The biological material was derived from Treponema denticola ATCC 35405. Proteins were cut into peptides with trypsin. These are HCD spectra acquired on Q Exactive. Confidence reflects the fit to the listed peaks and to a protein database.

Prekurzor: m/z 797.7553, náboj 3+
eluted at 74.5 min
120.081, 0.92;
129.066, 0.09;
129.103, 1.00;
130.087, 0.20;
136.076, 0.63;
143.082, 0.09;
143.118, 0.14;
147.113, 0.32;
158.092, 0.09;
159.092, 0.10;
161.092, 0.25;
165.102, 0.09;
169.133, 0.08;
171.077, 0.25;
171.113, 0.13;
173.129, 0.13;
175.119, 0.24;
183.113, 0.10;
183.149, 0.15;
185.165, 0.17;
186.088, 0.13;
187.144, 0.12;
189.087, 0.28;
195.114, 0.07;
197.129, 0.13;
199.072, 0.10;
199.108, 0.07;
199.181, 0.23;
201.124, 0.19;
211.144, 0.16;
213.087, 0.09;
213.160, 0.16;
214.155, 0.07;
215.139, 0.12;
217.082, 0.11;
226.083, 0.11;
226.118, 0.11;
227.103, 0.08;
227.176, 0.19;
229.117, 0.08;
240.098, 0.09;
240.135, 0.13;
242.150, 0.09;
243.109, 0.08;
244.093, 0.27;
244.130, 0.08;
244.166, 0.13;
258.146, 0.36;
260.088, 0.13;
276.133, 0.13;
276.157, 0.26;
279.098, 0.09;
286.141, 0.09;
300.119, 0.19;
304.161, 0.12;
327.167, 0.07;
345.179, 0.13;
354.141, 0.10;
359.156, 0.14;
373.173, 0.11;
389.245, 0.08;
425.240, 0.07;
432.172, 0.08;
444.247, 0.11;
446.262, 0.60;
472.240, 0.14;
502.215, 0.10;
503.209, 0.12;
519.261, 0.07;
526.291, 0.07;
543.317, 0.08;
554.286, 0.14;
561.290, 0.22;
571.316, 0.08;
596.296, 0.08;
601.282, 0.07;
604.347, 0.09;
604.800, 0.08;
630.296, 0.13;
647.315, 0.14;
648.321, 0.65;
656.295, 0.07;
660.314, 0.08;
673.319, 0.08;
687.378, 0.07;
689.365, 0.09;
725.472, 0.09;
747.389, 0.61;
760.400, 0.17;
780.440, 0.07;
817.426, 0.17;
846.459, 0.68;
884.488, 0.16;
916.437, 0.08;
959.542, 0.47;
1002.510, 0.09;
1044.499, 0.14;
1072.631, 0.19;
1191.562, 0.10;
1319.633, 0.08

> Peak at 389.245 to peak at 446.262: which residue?
Peak-to-peak difference 57.017; matches glycine (G), residue mass 57.021.

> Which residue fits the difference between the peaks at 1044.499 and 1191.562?
A gap of 147.063 fits phenylalanine (F), residue mass 147.068.

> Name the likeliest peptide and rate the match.
TSENAGLKDQFQIIVVSDGIEK
P(correct): 0.99

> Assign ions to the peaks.
y1 147.113
y2 276.157
y3 389.245
y4 446.262
y5 561.290
y6 648.321
y7 747.389
y8 846.459
y9 959.542
y10 1072.631
b2 189.087
b4 432.172
b5 503.209
b7 673.319
b9 916.437
b10 1044.499
b11 1191.562
b12 1319.633
b12++ 660.314
y1-H2O 129.103
y1-NH3 130.087
y2-H2O 258.146
b2-H2O 171.077
b3-H2O 300.119
b7-NH3 656.295
a2 161.092
int AG 129.066
int GL-CO 143.118
int NA-CO 158.092
int GL 171.113
int IV-CO 185.165
int NA 186.088
int SE-H2O 199.072
int II-CO 199.181
int IV 213.160
int QI-CO 214.155
int SE 217.082
int EN-H2O 226.083
int II 227.176
int QI 242.150
int NAG 243.109
int EN 244.093
int KD 244.130
int SDG 260.088
int QF 276.133
int DGI 286.141
int VSDG 359.156
int SDGI 373.173
imm F 120.081

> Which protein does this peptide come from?
Lipoprotein (TDE_0048, Q73RN7), residues 73 to 94.

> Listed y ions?
y1, y2, y3, y4, y5, y6, y7, y8, y9 and y10.